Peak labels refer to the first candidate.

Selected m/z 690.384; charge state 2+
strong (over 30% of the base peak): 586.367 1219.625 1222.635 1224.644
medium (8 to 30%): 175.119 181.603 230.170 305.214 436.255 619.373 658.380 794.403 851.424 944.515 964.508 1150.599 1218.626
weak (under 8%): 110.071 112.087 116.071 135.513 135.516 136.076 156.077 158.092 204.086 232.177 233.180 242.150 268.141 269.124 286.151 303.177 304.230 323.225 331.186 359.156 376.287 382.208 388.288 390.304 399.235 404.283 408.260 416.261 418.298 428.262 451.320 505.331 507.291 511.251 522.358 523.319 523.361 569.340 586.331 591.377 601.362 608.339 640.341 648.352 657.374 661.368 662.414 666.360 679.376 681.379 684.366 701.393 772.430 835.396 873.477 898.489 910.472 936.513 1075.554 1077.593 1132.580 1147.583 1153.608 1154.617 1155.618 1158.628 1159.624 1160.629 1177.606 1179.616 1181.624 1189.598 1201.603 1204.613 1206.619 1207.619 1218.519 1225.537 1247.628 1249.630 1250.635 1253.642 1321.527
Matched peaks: 175.119 -> y1, 303.177 -> y2, 416.261 -> y3, 586.367 -> y5, 701.393 -> y6, 772.430 -> y7, 873.477 -> y8, 944.515 -> y9, 436.255 -> b1, 507.291 -> b2, 608.339 -> b3, 679.376 -> b4, 794.403 -> b5, 851.424 -> b6, 964.508 -> b7, 1077.593 -> b8, 158.092 -> y1-NH3, 286.151 -> y2-NH3, 399.235 -> y3-NH3, 569.340 -> y5-NH3, 684.366 -> y6-NH3, 661.368 -> b4-H2O, 408.260 -> a1, 936.513 -> a7, 681.379 -> prec-H2O++, 359.156 -> int. ATAD, 112.087 -> immonium R-NH3, 305.214 -> whole tag
ID: [TMTpro]-MATADGLIQR - almost certain, 99%
Mods: a TMTpro tag on the N-terminus | Cleavages seen: 9 of 9 | Protein: Neutral alpha-glucosidase AB (Ganab, Q8BHN3) | Taxon: Mus musculus | Cleavage: one end was not made by the enzyme

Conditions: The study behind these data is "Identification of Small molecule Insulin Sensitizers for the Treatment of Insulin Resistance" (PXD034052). The sample material stems from Mus musculus. The study develops a luminescence-based high-throughput assay for GLUT4 translocation and identifies a small-molecule insulin sensitizer that acts through Unc119 proteins, independently of PPAR. Proteomics samples were TMTpro 16-plex labelled, pooled and fractionated, so each run holds a mix of conditions. The sample: multiplex: pooled TMTpro-16plex channels of mixed experimental conditions. Proteolysis: trypsin. Instrument and fragmentation method: Orbitrap Eclipse, HCD.